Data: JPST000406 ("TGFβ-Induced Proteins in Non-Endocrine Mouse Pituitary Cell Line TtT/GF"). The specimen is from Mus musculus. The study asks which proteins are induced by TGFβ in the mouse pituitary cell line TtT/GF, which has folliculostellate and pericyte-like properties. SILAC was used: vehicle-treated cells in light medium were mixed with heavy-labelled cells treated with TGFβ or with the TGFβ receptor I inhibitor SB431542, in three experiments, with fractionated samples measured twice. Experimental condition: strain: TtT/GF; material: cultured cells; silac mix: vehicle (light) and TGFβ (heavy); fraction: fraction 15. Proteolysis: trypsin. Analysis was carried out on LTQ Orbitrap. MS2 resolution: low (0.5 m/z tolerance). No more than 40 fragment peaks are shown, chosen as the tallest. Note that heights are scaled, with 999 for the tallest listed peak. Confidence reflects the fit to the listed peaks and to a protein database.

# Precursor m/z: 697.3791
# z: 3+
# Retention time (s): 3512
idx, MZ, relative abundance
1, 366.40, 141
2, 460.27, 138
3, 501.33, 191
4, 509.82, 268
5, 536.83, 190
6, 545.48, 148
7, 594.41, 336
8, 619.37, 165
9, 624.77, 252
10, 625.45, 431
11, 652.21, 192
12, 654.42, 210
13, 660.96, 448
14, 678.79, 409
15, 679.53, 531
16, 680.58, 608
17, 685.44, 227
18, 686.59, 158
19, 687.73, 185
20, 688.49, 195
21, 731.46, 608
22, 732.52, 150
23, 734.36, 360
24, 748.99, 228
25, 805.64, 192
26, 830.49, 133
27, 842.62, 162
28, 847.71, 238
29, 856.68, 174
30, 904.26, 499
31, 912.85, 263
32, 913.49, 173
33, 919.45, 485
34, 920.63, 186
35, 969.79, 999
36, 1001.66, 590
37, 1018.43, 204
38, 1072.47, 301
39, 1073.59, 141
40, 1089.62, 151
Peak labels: [(594.41, "y(6)"), (731.46, "y(7) +H"), (366.40, "y(7)++"), (830.49, "y(8) +V"), (1001.66, "y(10) +GN"), (501.33, "y(10)++"), (678.79, "y(14)++"), (842.62, "y(17)++ +PDD"), (619.37, "b(5)"), (734.36, "b(6) +D"), (919.45, "b(8) +AN"), (460.27, "b(8)++"), (1018.43, "b(9) +V"), (509.82, "b(9)++"), (1089.62, "b(10) +A"), (545.48, "b(10)++"), (680.58, "b(13)++ +GNV"), (748.99, "b(14)++ +H"), (856.68, "b(17)++ +GGT"), (912.85, "b(18)++ +I"), (969.79, "b(19)++ +L"), (732.52, "y(7) isotope"), (920.63, "b(8) isotope")]
Candidates, best first:
#1 IMR(+6)PDDANVAGNVHGGTILK(+6) - very strong
Formula: C76[13C]12H148N28O28S; Theoretical neutral mass: 2089.1141 Da; Backbone bonds with an ion: 12 of 19; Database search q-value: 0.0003; Protein: Cytosolic acyl coenzyme A thioester hydrolase (Acot7, Q91V12); Protein's organism: Mus musculus; Measured neutral mass: 2089.115 Da; Residues the ladder does not order: I1-R3, P4-D5, A7-N8, G11-N12, G15-T17